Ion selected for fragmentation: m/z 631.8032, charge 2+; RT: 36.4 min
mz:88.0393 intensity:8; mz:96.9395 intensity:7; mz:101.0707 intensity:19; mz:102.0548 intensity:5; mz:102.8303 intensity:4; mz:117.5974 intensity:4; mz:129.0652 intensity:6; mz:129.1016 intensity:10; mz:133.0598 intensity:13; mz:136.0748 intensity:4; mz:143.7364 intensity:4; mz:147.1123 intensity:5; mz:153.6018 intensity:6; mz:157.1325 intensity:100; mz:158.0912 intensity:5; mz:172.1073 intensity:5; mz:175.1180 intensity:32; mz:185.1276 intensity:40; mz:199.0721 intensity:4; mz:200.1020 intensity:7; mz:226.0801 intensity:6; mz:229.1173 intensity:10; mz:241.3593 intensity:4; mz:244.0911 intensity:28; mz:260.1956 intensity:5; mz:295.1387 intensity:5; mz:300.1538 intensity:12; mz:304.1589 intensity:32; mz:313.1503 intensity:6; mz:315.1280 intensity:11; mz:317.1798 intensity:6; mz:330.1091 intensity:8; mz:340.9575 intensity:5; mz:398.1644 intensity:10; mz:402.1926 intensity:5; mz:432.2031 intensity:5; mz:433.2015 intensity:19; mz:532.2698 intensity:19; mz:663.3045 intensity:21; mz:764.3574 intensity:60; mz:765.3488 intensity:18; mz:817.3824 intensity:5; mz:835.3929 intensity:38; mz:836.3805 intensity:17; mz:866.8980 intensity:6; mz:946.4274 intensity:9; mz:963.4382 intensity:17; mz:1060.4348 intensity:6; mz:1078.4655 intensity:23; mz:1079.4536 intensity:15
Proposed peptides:
1. ALDQATMVEER (prob. 99%)
Mods: none
Elemental formula: C51H87N15O20S
Calculated mass: 1261.5973 Da
Explained intensity: 67%
Taxon: Nitrospira moscoviensis
Precursor neutral mass: 1261.592 Da
Order not shown by the fragments: A1-L2
Fragment assignments:
| m/z | ion |
|---|---|
| 157.1325 | a2 |
| 764.3574 | y6 |
| 185.1276 | b2 |
| 835.3929 | y7 |
| 304.1589 | y2 |
| 175.1180 | y1 |
| 244.0911 | DQ internal |
| 663.3045 | y5 |
| 101.0707 | Imm-Q |
| 433.2015 | y3 |
| 532.2698 | y4 |
| 300.1538 | b3 |
| 315.1280 | DQA internal |
| 229.1173 | LD internal |
| 946.4274 | y8-NH3 |
| 88.0393 | Imm-D |
| 200.1020 | QA internal |
| 102.0548 | Imm-E |
| 172.1073 | QA-CO internal |
| 817.3824 | y7-H2O |
| 158.0912 | y1-NH3 |

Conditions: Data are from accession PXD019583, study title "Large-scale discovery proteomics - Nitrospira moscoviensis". The sample material stems from Nitrospira moscoviensis. Digestion protease: trypsin. Measurements were performed with Q Exactive as the instrument.